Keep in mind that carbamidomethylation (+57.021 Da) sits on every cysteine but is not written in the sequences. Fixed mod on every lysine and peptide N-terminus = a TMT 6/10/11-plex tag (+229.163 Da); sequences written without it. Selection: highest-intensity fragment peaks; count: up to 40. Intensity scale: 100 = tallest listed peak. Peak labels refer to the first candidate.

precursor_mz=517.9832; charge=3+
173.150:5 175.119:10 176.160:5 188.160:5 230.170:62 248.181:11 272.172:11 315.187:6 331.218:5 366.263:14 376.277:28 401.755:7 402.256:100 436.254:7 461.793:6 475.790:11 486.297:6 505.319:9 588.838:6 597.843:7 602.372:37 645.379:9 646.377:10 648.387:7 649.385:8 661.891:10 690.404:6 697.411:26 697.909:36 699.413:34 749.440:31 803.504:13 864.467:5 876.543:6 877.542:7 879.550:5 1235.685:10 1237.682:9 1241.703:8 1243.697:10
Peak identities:
m/z 376.277: y1 +K
m/z 505.319: y2 +E
m/z 602.372: y3 +P
m/z 749.440: y4 +F
m/z 864.467: y5 +D
m/z 331.218: b1 +T
m/z 803.504: b3 +KD
m/z 402.256: b3(2+)
m/z 475.790: b4(2+) +F
m/z 588.838: b6(2+) +PE
m/z 230.170: intact tag
Sequence: TKDFPEK
P(correct): 0.99
Modifications: only the fixed ones | Calculated mass: 1550.9277 Da | Precursor error: +0.1 ppm | Share of listed intensity explained: 50% | Bond coverage: 6 of 6 | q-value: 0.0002 | Taxon: Rattus norvegicus | Neutral mass: 1550.928 Da

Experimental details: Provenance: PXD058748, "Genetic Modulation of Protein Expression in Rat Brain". Species: Rattus norvegicus. Peptides were produced with trypsin as the protease. Run on Orbitrap Fusion, fragmented with HCD.